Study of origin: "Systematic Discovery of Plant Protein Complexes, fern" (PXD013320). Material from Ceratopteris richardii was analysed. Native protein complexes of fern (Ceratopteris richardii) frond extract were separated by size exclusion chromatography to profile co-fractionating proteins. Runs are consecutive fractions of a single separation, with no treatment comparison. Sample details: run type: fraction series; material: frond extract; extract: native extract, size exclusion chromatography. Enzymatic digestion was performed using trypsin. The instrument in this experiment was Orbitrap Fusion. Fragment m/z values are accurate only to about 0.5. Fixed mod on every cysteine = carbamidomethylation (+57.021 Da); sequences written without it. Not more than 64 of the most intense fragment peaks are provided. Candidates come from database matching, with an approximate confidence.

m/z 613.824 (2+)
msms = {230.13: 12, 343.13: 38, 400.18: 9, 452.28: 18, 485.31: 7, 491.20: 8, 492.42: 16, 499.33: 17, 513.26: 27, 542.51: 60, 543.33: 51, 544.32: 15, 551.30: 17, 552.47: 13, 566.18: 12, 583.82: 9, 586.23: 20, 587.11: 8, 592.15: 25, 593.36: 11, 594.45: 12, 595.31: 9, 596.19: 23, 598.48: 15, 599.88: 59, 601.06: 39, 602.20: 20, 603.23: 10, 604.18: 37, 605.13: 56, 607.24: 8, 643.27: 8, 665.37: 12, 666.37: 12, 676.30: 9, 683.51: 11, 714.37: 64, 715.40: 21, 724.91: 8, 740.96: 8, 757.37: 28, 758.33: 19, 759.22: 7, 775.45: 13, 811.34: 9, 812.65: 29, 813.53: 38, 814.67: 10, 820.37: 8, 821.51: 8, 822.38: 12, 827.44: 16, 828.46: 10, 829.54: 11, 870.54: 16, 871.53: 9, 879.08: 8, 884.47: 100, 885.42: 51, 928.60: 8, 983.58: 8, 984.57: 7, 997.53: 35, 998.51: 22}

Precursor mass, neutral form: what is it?
Result 1225.633 Da; calc: (m/z − 1.00728) × 2.

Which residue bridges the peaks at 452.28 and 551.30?
The two peaks differ by 99.02; this matches valine (V), residue mass 99.07.

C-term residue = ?
It is lysine (K).

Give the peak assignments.
452.28 -> y4; 551.30 -> y5; 714.37 -> y6; 827.44 -> y7; 884.47 -> y8; 997.53 -> y9; 499.33 -> y9^2+; 230.13 -> b2; 343.13 -> b3; 400.18 -> b4; 513.26 -> b5; 676.30 -> b6; 775.45 -> b7; 757.37 -> b7-H2O; 485.31 -> a5; 605.13 -> prec-H2O^2+; 715.40 -> y6 isotope; 828.46 -> y7 isotope; 885.42 -> y8 isotope; 998.51 -> y9 isotope

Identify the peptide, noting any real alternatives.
{"NDLGLYVFASK": "very strong, 99%"}

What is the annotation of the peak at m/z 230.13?
m/z 230.13 is due to b2, that is, the first 2 residues (ND), charge 1+.

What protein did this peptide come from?
Galactokinase (KP509_07G078400, A0A8T2UGK8), residues 479 to 489.

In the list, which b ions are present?
b2, b3, b4, b5, b6 and b7.